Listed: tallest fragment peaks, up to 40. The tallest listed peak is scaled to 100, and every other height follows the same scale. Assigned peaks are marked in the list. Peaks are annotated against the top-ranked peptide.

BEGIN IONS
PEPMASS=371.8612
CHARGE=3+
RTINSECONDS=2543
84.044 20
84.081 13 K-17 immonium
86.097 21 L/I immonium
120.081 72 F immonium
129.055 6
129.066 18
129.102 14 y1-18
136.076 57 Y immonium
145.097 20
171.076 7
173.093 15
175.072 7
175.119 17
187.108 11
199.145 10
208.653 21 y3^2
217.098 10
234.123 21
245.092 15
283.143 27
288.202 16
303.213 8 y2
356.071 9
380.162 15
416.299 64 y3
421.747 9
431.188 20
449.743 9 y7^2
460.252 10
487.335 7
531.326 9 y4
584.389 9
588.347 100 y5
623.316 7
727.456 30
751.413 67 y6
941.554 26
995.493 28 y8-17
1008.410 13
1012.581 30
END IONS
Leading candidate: TNFYGDLRK (0.99)
Modifications: none
Elemental formula: C50H76N14O15
Calculated monoisotopic mass: 1112.5615 Da
Mass error: +0.3 ppm
Explained intensity: 54%
Cleavages seen: 6 of 8
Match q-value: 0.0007

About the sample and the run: organism=Homo sapiens. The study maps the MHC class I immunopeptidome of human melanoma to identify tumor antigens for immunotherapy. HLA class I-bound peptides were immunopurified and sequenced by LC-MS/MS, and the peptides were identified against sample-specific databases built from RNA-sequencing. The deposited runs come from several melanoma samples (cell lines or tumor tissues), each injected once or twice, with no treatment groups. Sample details: extract: MHC class I immunoprecipitated peptides. These are peptides measured without any protease digest. The mass spectrometer was orbitrap.